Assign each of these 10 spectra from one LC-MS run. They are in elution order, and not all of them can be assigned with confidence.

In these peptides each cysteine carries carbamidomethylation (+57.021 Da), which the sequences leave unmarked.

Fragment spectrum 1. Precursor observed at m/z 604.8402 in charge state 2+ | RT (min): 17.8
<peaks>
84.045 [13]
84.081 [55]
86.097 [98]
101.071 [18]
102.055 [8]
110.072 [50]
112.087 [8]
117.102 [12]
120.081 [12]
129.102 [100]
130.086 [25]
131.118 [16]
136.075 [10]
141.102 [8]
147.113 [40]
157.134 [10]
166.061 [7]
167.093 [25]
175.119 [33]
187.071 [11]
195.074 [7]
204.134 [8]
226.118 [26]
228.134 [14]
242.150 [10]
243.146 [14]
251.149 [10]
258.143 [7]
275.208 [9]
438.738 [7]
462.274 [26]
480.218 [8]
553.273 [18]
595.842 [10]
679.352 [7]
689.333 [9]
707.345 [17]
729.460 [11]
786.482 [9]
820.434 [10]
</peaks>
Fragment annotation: nothing assigned
Match: no reliable match

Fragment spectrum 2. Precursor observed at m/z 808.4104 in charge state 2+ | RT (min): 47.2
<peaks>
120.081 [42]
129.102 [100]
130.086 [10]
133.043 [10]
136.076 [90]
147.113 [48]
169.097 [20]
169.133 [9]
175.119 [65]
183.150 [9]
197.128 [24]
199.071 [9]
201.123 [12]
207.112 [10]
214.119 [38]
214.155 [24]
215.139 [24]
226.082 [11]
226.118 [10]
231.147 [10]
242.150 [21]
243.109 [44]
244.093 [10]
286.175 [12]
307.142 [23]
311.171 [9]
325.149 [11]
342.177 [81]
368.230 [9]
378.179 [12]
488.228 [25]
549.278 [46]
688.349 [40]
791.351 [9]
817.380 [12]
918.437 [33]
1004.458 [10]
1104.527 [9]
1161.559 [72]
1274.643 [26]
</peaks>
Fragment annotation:
  129.102 y1-H2O
  130.086 y1-NH3
  133.043 imm(C(cam))
  147.113 y1
  214.119 b2
  307.142 y2
  311.171 int. S(-h2o)LQ
  325.149 b3-NH3
  342.177 b3
  378.179 y3
  488.228 y4-H2O
  688.349 y6
  817.380 y7
  918.437 y8
  1104.527 y10
  1161.559 y11
  1274.643 y12
Match: VNQIGSVTES(-h2o)LQACK
Reliability: 55%
Other contenders: VNQIGSVTES(-h2o)IQACK (confidence 30%); another sequence or form (confidence 15%)

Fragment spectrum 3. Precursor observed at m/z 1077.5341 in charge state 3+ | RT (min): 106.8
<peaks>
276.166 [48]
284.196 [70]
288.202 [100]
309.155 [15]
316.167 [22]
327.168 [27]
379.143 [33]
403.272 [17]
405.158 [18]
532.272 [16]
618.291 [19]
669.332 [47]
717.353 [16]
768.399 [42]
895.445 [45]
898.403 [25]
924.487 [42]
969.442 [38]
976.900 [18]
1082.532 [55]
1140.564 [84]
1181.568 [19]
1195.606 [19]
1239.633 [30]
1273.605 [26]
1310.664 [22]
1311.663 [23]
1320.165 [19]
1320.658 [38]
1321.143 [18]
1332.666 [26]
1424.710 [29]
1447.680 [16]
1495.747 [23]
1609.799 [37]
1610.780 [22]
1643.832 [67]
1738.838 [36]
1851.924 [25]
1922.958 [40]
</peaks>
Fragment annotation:
  284.196 b3
  288.202 y2
  316.167 int. PFA
  379.143 int. AFC
  405.158 int. FCP
  532.272 y4
  618.291 int. PFASSQ
  669.332 y5
  768.399 y6
  924.487 y8
  1140.564 y10
  1239.633 y11
  1310.664 y12
  1311.663 y12 13C
  1320.165 y25++
  1320.658 y25++ 13C
  1424.710 y13
  1495.747 y14
  1609.799 y15
  1738.838 y16
  1851.924 y17
  1922.958 y18
Match: LVAFCPFASSQVALENANAVSEGVVHEDLR as its M+1 isotope
Reliability: 75%
Other contenders: LVAFCPFASSQ(deam)VALENANAVSEGVVHEDLR (confidence 10%); another sequence or form (confidence 15%)

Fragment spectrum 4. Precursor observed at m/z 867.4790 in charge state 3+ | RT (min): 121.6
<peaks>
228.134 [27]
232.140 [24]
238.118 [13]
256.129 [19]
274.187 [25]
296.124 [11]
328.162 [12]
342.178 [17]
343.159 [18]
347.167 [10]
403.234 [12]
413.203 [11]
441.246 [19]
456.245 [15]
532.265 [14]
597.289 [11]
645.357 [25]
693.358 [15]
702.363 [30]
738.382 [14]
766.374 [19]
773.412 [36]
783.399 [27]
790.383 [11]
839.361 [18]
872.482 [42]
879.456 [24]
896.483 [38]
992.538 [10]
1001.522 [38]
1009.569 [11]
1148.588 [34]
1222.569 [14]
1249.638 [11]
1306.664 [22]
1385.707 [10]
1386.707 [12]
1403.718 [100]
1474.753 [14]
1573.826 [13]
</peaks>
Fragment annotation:
  274.187 y2
  693.358 b13-H2O++
  702.363 b13++
  992.538 y19++
  1385.707 b13-H2O
  1386.707 b13-H2O 13C
  1403.718 b13
  1474.753 b14
Match: MAALRALCGFRGVAAQVLRPGAGVR as its M+3 isotope
Reliability: 40%
Other contenders: MAALRALCGFRGVAAQ(deam)VLRPGAGVR as its M+2 isotope (confidence 15%); another sequence or form (confidence 45%)

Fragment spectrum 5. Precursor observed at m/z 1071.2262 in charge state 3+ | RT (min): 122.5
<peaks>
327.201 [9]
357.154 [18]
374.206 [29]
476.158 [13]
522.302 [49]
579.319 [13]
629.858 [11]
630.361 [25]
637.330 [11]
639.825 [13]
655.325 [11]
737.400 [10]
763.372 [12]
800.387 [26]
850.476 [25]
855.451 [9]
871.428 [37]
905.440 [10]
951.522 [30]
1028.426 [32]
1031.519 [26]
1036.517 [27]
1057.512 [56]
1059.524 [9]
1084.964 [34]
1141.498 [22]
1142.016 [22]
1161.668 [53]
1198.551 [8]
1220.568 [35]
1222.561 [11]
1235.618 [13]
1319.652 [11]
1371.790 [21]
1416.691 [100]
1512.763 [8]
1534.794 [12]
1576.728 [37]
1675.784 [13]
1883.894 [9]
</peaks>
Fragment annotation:
  374.206 int. PLY
  522.302 y4
  629.858 b12++
  630.361 b12++ 13C
  637.330 y5
  737.400 b7
  800.387 y6
  850.476 b8
  871.428 y7
  951.522 b9
  1057.512 y8
  1161.668 b11
  1220.568 y9
  1319.652 y10
  1371.790 b13
  1416.691 y11
  1576.728 y12
  1675.784 y13
Match: TILSQGHLTPLPLYVCPVYWAYDYALR as its M+2 isotope
Reliability: 99%
Other contenders: none found

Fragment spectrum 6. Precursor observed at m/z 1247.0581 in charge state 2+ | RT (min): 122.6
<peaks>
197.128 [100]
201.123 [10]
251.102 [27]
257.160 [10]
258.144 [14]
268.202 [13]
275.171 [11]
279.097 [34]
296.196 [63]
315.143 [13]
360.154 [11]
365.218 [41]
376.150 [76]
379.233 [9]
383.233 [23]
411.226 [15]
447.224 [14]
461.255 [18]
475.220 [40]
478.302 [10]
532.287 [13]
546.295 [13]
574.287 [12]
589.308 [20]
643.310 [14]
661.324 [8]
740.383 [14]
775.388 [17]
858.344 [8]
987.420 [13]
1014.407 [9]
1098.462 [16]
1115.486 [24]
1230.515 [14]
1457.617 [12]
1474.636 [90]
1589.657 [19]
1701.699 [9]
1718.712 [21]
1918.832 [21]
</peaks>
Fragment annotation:
  197.128 int. PV
  201.123 int. SI
  251.102 a2
  257.160 y2-H2O
  258.144 y2-NH3
  275.171 y2
  279.097 b2
  296.196 int. PVV
  315.143 int. WQ
  360.154 int. DPF
  376.150 b3
  447.224 a4
  461.255 y3
  475.220 b4
  532.287 y4
  546.295 a5
  574.287 b5
  589.308 y5
  643.310 b6-H2O
  661.324 b6
  775.388 y6
  1098.462 y9-H2O
  1457.617 y12-H2O
  1718.712 b15
Match: DYPVVSIEDPFDQ(-nh3)DDWGAWQK
Reliability: 35%
Other contenders: another sequence or form (confidence 65%)

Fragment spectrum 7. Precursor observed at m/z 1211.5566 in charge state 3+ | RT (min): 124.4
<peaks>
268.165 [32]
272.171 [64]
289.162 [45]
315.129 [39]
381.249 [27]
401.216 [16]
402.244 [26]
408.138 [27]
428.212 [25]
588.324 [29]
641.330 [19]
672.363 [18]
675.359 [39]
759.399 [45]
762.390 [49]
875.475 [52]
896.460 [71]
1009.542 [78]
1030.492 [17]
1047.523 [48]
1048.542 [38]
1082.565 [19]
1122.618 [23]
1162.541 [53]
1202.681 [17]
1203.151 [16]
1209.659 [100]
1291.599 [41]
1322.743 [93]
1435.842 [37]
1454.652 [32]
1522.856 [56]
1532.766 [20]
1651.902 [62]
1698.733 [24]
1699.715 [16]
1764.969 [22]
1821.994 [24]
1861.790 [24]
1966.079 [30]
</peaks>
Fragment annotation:
  268.165 int. PAV
  289.162 y2
  381.249 int. PAVL
  402.244 y3
  408.138 int. YDE
  588.324 y4
  641.330 b6
  675.359 y5
  762.390 y6
  875.475 y7
  1030.492 y9-NH3
  1047.523 y9
  1162.541 y10
  1291.599 y11
  1454.652 y12
  1698.733 y14
  1861.790 y15
Match: EMPAVLVFKDETYFVYDEYEDGDLSSWINR as its M+2 isotope
Reliability: 90%
Other contenders: none found

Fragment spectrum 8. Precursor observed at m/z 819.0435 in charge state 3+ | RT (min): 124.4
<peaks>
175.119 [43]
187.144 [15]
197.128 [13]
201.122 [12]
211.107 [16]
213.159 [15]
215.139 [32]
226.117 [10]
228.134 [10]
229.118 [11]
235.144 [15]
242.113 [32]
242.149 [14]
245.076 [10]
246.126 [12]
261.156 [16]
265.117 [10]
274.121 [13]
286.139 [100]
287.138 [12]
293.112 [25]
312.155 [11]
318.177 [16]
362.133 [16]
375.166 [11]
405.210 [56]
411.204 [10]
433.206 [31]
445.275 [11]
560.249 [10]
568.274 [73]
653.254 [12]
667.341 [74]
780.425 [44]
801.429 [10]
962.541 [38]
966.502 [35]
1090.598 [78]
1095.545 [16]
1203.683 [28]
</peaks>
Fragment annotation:
  261.156 y2
  318.177 y3
  362.133 b3-H2O
  405.210 y4
  568.274 y5
  653.254 b5
  667.341 y6
  780.425 y7
  966.502 y8
  1095.545 y9
Match: YDTLCISDEVYEWLVYSGNK as its M+1 isotope
Reliability: 90%
Other contenders: none found

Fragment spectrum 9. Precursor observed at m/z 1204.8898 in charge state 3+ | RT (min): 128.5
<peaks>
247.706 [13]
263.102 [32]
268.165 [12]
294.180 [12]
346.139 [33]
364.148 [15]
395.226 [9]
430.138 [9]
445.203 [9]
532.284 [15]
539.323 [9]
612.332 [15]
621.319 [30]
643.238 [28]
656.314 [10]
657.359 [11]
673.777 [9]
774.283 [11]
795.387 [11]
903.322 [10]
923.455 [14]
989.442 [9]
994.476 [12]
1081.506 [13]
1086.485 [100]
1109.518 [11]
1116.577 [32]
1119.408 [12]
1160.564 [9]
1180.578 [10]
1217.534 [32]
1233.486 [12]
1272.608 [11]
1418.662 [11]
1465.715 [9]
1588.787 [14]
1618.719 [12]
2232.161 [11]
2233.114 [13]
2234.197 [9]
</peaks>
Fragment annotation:
  263.102 b2
  294.180 y2
  346.139 b3-H2O
  364.148 b3
  430.138 int. PGCD
  445.203 b4-H2O
  657.359 y5
  989.442 y8
  1086.485 y9
  1217.534 y10
  1618.719 y14
Match: FDTVEDFWALYN(deam)HIQLSSNLMPGCDYSLFK as its M+1 isotope
Reliability: 50%
Other contenders: FDTVEDFWALYNHIQLSSNLMPGCDYSLFK as its M+2 isotope (confidence 20%); FDTVEDFWALYNHIQ(deam)LSSNLMPGCDYSLFK as its M+1 isotope (confidence 15%)

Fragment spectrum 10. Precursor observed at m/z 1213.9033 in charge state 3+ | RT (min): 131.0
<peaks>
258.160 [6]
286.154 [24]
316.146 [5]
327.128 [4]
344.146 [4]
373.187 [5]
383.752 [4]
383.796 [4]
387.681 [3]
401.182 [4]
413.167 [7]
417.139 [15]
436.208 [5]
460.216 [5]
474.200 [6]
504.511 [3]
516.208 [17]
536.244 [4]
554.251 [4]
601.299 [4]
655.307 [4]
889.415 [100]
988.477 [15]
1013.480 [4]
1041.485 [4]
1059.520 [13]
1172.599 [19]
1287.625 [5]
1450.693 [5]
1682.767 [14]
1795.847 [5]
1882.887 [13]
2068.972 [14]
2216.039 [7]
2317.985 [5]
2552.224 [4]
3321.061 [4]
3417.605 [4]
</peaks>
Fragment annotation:
  258.160 a2
  286.154 b2
  316.146 int. DIS
  344.146 int. DDI
  373.187 a3
  387.681 y6-H2O++
  401.182 b3
  417.139 int. WDD
  436.208 y7-H2O++
  460.216 int. SPQF
  516.208 b4
  536.244 y4-H2O
  554.251 y4
  655.307 y5
  889.415 y7
  988.477 y8
  1059.520 y9
  1172.599 y10
  1287.625 y11
  1450.693 y12
  1682.767 y14
  1795.847 y15
  1882.887 y16
  2068.972 y17
  2216.039 y18
Match: VWDDISPQFYATFWSLTMYDLAVPHTSYER as its M+1 isotope
Reliability: 98%
Other contenders: none found

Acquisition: This one is from Homo sapiens. Conditions of this sample: strain: VM-CUB-1; material: cultured cells; genotype: HDAC5 overexpression (lentiviral); health: urothelial carcinoma; medium: DMEM GlutaMAX with 10% fetal calf serum. The digesting enzyme was trypsin. Data were collected with HCD fragmentation on Q Exactive.